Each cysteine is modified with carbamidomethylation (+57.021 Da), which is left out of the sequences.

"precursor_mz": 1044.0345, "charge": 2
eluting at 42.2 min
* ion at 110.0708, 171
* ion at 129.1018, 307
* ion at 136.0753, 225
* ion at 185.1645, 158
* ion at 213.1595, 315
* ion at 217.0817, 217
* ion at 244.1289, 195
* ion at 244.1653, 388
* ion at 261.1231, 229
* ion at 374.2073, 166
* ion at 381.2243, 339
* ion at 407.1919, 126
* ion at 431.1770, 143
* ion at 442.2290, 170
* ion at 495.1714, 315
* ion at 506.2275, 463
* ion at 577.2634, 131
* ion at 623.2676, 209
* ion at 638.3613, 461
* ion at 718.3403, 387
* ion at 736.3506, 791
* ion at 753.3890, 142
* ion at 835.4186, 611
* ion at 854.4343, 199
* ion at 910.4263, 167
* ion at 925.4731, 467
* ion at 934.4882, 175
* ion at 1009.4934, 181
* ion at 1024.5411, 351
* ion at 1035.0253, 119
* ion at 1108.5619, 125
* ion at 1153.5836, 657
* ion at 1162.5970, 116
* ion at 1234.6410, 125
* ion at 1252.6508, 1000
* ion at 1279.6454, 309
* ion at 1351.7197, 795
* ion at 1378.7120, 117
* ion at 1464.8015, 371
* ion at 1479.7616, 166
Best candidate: TDYDKLVVEVATDGSIHPK (99%)
Chemical formula: C92H147N23O32
Calculated mass: 2086.0582 Da
Backbone bonds with an ion: 13 of 18
Neutral mass: 2086.054 Da
Fragment ions: y2 244.1653, y3 381.2243, y6 638.3613, y7 753.3890, y8 854.4343, y9 925.4731, y10 1024.5411, y11 1153.5836, y12 1252.6508, y13 1351.7197, y14 1464.8015, b2 217.0817, b4 495.1714, b5 623.2676, b6 736.3506, b7 835.4186, b8 934.4882, b10 1162.5970, y1-H2O 129.1018, y12-H2O 1234.6410, b6-H2O 718.3403, precursor-H2O²⁺ 1035.0253, internal-LV-CO 185.1645, internal-LV 213.1595, internal-DK 244.1289, internal-YDK 407.1919, imm H 110.0708, imm Y 136.0753

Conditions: The analysed material came from Prevotella intermedia ATCC 25611 = DSM 20706. Conditions of this sample: strain: ATCC 25611. Peptides were generated by digestion with trypsin. Acquisition was done on Orbitrap Fusion Lumos.